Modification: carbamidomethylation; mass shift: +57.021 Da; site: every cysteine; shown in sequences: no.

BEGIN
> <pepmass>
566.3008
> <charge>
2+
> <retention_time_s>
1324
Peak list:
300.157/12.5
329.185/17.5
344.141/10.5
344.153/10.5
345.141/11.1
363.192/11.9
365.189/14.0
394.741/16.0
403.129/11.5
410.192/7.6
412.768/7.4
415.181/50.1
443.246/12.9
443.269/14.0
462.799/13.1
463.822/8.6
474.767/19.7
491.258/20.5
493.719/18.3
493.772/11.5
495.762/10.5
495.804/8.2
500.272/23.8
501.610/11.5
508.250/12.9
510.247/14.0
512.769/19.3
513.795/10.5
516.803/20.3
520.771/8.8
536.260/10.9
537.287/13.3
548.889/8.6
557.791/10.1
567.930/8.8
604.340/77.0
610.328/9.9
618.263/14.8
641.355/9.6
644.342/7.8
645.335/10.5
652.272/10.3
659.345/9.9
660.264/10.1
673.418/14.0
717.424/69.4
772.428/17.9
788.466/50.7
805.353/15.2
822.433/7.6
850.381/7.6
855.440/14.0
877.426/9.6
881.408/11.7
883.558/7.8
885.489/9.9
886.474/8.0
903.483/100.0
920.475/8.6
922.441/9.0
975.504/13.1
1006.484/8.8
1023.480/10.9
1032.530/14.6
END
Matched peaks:
y3: 363.192
y4: 491.258
y5: 604.340
y6: 717.424
y7: 788.466
y7++: 394.741
y8: 903.483
y9: 1032.530
b3: 344.141
b4: 415.181
b6: 641.355
y8-H2O: 885.489
y8-NH3: 886.474
y8-H2O++: 443.246
y9-NH3++: 508.250
b5-H2O: 510.247
p-NH3++: 557.791
int DAI: 300.157
Best candidate: VEDAILQSTR
Confidence: firm
Monoisotopic mass: 1130.5932 Da | Precursor mass error: -5.4 ppm | Species: Caulobacter vibrioides | Observed mass: 1130.587 Da

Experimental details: Organism of origin: Caulobacter vibrioides NA1000. Peptides were generated by digestion with trypsin. Data acquired on timsTOF Pro.